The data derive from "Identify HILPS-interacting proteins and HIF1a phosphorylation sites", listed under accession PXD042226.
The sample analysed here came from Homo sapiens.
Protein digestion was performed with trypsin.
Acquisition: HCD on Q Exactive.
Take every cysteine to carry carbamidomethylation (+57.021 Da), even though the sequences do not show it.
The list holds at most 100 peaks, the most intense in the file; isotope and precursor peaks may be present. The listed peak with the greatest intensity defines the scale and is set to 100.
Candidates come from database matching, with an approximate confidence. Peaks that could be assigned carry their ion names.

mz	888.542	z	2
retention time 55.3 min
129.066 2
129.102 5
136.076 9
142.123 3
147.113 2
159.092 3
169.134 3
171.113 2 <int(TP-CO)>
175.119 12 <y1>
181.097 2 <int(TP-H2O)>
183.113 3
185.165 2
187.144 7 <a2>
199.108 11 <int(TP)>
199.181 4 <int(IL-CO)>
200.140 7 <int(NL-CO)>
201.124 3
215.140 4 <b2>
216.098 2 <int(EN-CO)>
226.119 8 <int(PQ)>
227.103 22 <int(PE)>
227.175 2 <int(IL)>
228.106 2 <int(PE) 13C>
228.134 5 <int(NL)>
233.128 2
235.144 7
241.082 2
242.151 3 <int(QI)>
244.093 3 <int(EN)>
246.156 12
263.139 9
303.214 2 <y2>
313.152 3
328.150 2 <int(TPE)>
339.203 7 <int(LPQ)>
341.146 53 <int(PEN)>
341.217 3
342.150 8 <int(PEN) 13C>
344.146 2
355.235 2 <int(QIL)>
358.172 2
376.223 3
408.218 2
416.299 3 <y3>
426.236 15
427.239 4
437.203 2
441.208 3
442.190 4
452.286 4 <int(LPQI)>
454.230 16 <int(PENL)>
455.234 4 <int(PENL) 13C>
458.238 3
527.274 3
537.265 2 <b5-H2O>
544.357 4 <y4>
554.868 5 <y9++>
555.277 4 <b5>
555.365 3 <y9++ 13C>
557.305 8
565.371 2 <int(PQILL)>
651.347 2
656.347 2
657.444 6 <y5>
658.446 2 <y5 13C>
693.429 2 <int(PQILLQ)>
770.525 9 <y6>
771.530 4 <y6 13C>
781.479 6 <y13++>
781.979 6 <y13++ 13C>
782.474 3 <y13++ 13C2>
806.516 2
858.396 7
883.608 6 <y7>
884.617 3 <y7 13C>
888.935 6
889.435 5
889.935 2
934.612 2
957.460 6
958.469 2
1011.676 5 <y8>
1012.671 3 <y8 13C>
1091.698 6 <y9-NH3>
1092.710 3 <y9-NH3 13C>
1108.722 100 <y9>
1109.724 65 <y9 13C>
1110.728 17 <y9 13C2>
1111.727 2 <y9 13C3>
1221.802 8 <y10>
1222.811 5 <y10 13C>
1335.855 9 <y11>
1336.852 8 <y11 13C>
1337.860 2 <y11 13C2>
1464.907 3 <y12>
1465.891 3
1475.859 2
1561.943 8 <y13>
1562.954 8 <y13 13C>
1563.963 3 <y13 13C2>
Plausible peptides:
1) ITPENLPQILLQLKR, 99%
Chemical formula: C81H142N22O22; Intensity explained: 76%; Bonds covered: 13 of 14; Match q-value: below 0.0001; Organism: Homo sapiens; Neutral mass: 1775.069 Da